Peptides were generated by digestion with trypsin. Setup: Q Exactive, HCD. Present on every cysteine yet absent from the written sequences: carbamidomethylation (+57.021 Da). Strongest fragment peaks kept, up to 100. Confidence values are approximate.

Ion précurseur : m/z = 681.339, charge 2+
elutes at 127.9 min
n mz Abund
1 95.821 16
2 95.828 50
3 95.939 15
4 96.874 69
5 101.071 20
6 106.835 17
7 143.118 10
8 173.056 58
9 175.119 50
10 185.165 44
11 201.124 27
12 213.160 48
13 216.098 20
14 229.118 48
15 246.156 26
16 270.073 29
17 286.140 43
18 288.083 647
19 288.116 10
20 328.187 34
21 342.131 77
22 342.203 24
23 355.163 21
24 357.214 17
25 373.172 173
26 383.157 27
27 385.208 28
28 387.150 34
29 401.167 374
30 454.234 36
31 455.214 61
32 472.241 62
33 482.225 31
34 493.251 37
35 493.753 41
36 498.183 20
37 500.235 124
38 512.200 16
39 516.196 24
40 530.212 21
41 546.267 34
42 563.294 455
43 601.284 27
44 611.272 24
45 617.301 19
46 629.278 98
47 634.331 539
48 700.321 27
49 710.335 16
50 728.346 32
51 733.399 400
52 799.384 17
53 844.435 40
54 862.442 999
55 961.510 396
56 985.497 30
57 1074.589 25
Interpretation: DGDLVEVAPGYAR - 99%
Chemical formula: C59H92N16O21
Intensity explained: 88%
Bond coverage: 9 of 12
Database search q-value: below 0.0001
Measured neutral mass: 1360.663 Da
Order not shown by the fragments: D1-G2, P9-Y11
Assignments: y8 at 862.442; b3 at 288.083; y6 at 634.331; y5 at 563.294; y7 at 733.399; y9 at 961.510; b4 at 401.167; a4 at 373.172; b5 at 500.235; b6 at 629.278; a5 at 472.241; b2 at 173.056; y1 at 175.119; int. LV at 213.160; int. DL at 229.118; int. LV-CO at 185.165; int. GDL at 286.140; y8-H2O at 844.435; int. DLV at 328.187; y5-NH3 at 546.267; b7 at 728.346; b5-H2O at 482.225; b3-H2O at 270.073; int. GDLV at 385.208; a6 at 601.284; b4-H2O at 383.157; int. DL-CO at 201.124; y2 at 246.156; y10 at 1074.589; int. LVE at 342.203; b6-H2O at 611.272; y6-NH3 at 617.301; b8 at 799.384; b7-H2O at 710.335